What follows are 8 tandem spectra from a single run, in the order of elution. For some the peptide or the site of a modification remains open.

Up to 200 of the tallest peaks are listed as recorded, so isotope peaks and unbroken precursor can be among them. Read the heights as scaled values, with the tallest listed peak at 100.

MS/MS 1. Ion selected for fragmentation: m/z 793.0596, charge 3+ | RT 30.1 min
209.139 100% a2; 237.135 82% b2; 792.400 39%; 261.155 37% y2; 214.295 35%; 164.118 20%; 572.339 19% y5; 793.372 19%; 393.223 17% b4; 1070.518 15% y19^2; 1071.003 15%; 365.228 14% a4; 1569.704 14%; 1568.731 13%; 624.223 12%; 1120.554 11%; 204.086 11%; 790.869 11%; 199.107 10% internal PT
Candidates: {"HVGVVGQC(cam)ERPAQC(cam)PEPTINK selected as M+1": "60%"}

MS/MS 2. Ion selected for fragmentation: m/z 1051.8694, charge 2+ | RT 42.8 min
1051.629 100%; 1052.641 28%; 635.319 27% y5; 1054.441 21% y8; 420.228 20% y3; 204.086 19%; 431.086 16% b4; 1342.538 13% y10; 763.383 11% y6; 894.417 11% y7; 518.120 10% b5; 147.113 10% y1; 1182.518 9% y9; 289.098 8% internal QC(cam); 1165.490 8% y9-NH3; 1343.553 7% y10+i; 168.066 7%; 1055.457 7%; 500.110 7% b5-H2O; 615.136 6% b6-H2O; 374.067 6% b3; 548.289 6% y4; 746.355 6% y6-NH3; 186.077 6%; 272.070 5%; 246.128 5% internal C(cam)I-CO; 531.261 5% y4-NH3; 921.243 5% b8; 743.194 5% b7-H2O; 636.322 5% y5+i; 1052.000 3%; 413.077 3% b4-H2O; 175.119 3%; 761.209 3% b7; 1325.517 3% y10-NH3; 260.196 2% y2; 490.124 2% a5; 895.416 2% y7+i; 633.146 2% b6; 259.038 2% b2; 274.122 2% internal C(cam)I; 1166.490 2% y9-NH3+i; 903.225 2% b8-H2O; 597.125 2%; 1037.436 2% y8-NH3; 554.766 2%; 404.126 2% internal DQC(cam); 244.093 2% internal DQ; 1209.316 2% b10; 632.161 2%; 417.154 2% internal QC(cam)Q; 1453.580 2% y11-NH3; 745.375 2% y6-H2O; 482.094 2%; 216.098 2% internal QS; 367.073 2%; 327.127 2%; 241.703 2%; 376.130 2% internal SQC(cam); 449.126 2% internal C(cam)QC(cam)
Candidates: {"C(pyrocam)DDGSDQC(cam)QC(cam)MQSQC(cam)IK": "75%"}

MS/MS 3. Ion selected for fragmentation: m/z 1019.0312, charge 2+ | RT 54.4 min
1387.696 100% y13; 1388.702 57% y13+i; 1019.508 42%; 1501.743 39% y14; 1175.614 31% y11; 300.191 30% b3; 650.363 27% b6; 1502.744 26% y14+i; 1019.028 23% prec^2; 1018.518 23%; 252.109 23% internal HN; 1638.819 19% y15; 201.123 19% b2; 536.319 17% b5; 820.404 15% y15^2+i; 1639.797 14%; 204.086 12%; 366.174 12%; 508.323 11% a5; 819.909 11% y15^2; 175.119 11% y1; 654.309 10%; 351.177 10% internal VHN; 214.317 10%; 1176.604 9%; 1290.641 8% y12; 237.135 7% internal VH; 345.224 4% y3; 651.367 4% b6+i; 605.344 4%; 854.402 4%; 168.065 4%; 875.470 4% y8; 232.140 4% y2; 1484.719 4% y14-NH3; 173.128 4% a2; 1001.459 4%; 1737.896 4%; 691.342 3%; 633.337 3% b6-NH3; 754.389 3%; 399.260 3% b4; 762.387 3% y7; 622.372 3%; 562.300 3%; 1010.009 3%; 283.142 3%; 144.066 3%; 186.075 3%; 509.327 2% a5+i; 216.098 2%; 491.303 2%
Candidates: {"SIVVHNPDGSK(fo)LSC(cam)AVIGR": "70%", "SIVVHNPDGS(fo)KLSC(cam)AVIGR": "20%"}

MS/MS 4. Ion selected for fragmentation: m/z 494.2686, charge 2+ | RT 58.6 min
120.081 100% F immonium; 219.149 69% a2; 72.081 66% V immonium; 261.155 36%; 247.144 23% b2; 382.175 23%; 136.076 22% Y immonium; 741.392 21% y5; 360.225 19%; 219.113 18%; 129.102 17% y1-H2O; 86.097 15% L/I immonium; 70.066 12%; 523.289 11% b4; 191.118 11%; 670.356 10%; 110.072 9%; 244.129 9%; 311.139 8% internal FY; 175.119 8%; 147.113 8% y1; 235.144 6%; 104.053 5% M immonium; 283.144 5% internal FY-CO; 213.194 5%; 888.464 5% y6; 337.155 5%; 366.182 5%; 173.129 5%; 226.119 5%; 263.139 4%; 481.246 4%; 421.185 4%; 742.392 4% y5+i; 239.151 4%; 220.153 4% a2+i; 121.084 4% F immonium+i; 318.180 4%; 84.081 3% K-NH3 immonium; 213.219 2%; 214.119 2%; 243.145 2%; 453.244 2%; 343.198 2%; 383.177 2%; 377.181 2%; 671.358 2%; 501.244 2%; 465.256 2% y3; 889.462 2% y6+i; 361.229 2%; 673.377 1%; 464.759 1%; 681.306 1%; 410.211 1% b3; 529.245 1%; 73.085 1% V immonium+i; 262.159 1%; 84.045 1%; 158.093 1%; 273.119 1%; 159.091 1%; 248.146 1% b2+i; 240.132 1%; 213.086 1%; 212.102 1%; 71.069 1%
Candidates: {"VFYLK(carb)M(ox)K": "35%"}

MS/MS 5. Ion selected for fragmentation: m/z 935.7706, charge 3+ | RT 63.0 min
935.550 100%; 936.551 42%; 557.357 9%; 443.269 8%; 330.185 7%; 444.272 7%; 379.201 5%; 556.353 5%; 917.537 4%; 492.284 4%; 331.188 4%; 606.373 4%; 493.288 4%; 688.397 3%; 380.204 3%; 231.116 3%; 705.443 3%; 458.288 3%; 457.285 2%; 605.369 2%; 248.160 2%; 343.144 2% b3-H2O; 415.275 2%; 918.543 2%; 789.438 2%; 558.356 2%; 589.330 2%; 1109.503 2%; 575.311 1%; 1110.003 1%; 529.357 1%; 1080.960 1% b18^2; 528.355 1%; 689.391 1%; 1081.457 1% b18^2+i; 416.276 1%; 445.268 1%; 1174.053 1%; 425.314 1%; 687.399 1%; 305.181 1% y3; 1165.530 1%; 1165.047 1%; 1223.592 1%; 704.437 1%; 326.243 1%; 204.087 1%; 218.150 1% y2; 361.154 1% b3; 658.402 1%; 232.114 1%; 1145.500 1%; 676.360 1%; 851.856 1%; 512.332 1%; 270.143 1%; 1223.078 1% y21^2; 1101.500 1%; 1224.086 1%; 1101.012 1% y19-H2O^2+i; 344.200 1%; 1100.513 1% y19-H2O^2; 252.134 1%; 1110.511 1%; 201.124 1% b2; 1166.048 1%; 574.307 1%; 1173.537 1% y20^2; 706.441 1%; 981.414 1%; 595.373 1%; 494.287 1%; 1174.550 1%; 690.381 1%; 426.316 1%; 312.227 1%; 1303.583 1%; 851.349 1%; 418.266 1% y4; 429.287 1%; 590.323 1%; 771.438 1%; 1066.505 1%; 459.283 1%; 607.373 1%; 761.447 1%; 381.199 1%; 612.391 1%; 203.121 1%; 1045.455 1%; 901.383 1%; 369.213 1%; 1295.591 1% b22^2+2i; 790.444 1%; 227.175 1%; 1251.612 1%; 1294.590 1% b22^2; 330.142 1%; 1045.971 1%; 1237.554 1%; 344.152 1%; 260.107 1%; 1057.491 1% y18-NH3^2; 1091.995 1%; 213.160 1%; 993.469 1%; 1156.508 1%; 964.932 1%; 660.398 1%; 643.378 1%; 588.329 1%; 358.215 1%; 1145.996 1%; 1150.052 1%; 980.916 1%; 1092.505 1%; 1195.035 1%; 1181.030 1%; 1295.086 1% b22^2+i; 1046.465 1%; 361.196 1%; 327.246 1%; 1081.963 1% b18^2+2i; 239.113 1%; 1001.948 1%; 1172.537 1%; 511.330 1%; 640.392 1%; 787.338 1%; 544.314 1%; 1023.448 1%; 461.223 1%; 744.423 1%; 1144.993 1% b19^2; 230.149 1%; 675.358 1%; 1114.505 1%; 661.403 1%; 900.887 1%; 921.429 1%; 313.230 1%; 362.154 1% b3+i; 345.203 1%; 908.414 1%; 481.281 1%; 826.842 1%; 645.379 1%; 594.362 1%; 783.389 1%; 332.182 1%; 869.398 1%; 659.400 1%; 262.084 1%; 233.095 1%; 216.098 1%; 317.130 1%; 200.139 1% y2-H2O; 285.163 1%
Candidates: {"VTC(cam)VQSQYFQPLAYQHGDQVLSAK with a calcium ion in place of two protons (+37.947 Da); the site is not settled": "30%"}

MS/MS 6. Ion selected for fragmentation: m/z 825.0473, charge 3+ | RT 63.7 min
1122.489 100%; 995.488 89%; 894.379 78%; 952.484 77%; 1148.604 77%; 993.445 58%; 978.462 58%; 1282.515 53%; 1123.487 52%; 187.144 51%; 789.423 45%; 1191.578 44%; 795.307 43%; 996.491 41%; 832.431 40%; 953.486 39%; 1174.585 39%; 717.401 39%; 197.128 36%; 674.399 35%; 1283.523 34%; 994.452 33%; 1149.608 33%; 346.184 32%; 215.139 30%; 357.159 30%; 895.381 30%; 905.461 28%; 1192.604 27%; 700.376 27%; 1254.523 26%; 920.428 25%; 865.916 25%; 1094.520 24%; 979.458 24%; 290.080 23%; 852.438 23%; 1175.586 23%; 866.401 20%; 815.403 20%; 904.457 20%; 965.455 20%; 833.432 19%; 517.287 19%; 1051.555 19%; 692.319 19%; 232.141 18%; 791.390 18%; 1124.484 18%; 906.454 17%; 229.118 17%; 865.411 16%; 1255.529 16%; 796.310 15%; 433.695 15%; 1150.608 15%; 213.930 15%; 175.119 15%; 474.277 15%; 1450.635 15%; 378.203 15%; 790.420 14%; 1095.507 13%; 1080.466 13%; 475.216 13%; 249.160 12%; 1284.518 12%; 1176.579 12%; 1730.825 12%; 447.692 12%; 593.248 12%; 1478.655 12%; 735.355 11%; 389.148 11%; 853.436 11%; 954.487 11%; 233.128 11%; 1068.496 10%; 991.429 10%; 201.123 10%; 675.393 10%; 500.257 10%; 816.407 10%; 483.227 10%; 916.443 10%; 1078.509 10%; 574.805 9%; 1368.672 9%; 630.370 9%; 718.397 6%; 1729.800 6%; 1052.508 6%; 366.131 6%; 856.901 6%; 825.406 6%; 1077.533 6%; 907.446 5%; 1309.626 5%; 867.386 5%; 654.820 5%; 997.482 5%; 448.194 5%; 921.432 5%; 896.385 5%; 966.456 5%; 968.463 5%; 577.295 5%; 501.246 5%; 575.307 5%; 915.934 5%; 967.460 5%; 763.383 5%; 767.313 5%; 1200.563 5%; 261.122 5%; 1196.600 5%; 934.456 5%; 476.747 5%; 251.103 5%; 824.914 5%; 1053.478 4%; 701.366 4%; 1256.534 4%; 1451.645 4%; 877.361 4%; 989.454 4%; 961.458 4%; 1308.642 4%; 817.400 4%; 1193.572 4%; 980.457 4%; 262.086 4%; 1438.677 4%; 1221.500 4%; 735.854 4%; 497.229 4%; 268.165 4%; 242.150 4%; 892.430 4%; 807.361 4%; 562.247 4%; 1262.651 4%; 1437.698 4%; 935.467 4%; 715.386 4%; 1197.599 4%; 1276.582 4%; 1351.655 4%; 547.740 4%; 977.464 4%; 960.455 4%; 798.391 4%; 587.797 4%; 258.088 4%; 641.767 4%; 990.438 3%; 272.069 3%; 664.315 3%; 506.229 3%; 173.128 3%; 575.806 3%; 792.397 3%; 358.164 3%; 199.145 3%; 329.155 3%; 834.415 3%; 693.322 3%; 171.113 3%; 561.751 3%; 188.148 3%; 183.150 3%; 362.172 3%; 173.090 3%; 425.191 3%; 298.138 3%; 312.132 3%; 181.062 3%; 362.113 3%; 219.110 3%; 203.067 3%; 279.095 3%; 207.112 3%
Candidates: unknown

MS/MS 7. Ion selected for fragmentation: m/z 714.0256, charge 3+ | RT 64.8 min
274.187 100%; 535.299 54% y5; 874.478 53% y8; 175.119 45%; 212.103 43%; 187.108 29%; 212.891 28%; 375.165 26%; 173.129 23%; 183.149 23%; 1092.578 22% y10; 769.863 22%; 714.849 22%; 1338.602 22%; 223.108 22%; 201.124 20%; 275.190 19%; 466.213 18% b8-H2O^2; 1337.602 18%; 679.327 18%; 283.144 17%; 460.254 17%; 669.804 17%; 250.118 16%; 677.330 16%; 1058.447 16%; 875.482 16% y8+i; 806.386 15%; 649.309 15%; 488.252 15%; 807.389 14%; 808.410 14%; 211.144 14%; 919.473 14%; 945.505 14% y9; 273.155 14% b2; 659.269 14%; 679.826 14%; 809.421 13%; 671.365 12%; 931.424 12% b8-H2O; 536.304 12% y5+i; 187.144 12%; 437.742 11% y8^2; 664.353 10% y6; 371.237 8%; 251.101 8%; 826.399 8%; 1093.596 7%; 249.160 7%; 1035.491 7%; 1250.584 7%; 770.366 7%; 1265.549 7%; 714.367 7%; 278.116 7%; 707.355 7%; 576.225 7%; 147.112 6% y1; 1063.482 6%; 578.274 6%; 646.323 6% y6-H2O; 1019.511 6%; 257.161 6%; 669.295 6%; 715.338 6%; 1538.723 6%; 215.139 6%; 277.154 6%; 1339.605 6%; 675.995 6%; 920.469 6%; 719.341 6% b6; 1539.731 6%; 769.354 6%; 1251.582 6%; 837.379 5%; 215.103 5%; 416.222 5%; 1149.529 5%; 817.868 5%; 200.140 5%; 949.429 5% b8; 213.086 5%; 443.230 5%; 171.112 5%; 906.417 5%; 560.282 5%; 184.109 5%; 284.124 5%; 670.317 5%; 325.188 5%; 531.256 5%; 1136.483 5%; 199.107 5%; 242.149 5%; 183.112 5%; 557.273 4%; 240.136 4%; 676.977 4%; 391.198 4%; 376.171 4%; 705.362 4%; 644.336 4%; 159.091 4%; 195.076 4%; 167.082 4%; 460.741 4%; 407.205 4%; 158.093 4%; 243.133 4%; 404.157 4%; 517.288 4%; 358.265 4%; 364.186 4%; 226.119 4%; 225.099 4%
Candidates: {"TK(carb)PEGYETVFAPLEPGPHK": "80%", "(carb)-TKPEGYETVFAPLEPGPHK": "10%"}

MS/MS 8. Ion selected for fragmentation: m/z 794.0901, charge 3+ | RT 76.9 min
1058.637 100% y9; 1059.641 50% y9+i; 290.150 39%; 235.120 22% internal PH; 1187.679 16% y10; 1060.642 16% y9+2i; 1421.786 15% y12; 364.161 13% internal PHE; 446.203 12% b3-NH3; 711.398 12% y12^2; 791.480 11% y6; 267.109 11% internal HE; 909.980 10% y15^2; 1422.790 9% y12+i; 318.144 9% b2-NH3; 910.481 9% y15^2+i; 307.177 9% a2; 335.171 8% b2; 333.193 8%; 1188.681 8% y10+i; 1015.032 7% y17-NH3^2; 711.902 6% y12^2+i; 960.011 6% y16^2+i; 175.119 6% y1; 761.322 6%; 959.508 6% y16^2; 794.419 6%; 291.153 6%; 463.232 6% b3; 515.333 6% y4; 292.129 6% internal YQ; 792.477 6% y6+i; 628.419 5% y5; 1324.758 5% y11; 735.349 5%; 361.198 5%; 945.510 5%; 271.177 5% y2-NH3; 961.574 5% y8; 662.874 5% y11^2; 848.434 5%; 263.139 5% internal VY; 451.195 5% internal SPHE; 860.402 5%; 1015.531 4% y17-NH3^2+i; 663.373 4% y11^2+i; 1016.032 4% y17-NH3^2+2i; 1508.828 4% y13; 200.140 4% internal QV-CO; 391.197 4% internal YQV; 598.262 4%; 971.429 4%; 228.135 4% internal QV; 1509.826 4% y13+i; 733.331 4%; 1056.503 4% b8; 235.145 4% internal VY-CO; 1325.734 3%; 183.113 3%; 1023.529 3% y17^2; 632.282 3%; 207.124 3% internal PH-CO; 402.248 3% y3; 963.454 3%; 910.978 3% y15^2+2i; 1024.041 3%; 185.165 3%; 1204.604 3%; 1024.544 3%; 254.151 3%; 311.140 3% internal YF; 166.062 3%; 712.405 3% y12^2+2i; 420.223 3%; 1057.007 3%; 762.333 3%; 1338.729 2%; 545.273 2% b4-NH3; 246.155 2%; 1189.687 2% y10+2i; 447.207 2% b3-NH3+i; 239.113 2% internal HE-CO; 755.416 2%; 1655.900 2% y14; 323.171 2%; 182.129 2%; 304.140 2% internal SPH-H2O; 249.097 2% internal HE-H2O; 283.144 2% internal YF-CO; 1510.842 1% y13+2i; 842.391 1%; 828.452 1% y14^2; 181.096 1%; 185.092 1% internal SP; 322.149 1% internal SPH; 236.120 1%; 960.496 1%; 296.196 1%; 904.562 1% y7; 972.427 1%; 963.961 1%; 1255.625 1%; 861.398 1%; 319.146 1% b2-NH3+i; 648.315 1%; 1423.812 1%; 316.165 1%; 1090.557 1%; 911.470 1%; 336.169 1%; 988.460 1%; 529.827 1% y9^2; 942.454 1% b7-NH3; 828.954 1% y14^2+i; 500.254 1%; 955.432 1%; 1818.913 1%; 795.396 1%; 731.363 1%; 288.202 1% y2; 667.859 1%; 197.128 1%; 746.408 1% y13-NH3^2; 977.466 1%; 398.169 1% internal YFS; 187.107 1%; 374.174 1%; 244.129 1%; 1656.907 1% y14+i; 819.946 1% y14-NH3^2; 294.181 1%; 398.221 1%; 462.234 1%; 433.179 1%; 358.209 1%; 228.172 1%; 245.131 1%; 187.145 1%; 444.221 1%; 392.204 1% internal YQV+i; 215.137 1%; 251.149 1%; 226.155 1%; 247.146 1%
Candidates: {"K(carb)YQVYFSPHEPGIYILNIR": "90%"}
Bond coverage: 17 of 18

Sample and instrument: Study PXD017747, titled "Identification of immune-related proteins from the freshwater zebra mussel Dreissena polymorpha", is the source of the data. The sample was sourced from Dreissena polymorpha. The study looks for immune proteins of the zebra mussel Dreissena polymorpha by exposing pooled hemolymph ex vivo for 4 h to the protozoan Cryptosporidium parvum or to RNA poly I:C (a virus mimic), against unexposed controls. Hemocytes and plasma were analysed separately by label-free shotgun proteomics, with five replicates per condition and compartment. Digestion: trypsin. Measurements were performed with Q Exactive HF as the instrument.